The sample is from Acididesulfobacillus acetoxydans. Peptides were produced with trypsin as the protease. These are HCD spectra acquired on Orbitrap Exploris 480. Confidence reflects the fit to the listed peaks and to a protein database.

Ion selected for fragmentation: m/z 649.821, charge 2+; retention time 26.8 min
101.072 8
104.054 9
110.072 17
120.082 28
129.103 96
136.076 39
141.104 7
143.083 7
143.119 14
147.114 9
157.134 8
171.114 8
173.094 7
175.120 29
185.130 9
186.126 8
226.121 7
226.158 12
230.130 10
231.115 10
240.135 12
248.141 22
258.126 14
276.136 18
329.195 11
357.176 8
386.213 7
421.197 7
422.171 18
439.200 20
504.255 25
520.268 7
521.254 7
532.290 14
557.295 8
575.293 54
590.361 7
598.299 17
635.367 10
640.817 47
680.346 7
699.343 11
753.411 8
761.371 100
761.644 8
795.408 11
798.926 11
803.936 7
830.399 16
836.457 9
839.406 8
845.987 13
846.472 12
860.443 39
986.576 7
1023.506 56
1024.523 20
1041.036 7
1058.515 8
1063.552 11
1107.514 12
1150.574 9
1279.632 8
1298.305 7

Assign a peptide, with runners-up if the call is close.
{"QFYVWASGGGAR": 0.99}

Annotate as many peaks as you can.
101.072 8 a1
104.054 9 n/a
110.072 17 n/a
120.082 28 immonium F
129.103 96 n/a
136.076 39 immonium Y
141.104 7 n/a
143.083 7 n/a
143.119 14 n/a
147.114 9 n/a
157.134 8 n/a
171.114 8 n/a
173.094 7 n/a
175.120 29 y1
185.130 9 n/a
186.126 8 n/a
226.121 7 n/a
226.158 12 n/a
230.130 10 n/a
231.115 10 n/a
240.135 12 n/a
248.141 22 a2
258.126 14 b2-H2O
276.136 18 b2
329.195 11 n/a
357.176 8 n/a
386.213 7 n/a
421.197 7 n/a
422.171 18 b3-NH3
439.200 20 b3
504.255 25 y6
520.268 7 n/a
521.254 7 n/a
532.290 14 n/a
557.295 8 n/a
575.293 54 y7
590.361 7 n/a
598.299 17 n/a
635.367 10 n/a
640.817 47 precursor-H2O++
680.346 7 n/a
699.343 11 n/a
753.411 8 n/a
761.371 100 y8
761.644 8 n/a
795.408 11 n/a
798.926 11 n/a
803.936 7 n/a
830.399 16 n/a
836.457 9 n/a
839.406 8 n/a
845.987 13 n/a
846.472 12 n/a
860.443 39 y9
986.576 7 n/a
1023.506 56 y10
1024.523 20 n/a
1041.036 7 n/a
1058.515 8 n/a
1063.552 11 n/a
1107.514 12 n/a
1150.574 9 n/a
1279.632 8 n/a
1298.305 7 n/a

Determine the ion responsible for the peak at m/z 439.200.
Peak at m/z 439.200, assigned b3: the first 3 residues (QFY), charge 1+.